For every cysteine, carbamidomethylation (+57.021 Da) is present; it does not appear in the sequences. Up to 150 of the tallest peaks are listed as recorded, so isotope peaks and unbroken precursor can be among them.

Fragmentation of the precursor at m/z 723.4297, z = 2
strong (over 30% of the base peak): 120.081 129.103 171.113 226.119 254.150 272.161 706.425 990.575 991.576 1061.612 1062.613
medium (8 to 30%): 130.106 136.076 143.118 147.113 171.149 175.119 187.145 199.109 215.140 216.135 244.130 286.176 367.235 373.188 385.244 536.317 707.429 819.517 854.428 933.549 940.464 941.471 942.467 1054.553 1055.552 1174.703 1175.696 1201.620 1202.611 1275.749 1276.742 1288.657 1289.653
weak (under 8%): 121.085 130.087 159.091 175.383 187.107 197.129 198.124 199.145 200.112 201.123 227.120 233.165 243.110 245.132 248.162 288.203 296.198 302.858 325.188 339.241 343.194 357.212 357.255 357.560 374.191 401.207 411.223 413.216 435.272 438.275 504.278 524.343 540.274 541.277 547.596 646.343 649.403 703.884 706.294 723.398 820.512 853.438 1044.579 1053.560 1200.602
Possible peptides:
  AVTLAGNLGLTFLR (99%)
Modified residues: none
Chemical formula: C66H112N18O18
Precursor error: +3.2 ppm
Explained intensity: 59%
Backbone bonds with an ion: 12 of 13
From protein: N-acetylmuramoyl-L-alanine amidase (PGLYRP2, Q96PD5)
Protein's organism: Homo sapiens
Neutral mass: 1444.845 Da
Identified fragments: 120.081: Imm-F, 121.085: Imm-F M+1, 143.118: a2, 171.113: b2, 175.119: y1, 187.145: int(TL-CO), 197.129: int(TL-H2O), 201.123: int(VT), 215.140: int(TL), 243.110: int(AGN), 254.150: b3-H2O, 272.161: b3, 286.176: int(TLA), 288.203: y2, 367.235: b4-H2O, 385.244: b4, 435.272: y3, 438.275: b5-H2O, 536.317: y4, 649.403: y5, 706.425: y6, 707.429: y6 M+1, 819.517: y7, 820.512: y7 M+1, 933.549: y8, 990.575: y9, 991.576: y9 M+1, 1044.579: y10-NH3, 1061.612: y10, 1062.613: y10 M+1, 1174.703: y11, 1175.696: y11 M+1, 1275.749: y12, 1276.742: y12 M+1

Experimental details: Sample origin: Homo sapiens. Sample conditions: material: serum. The fragmentation method was HCD.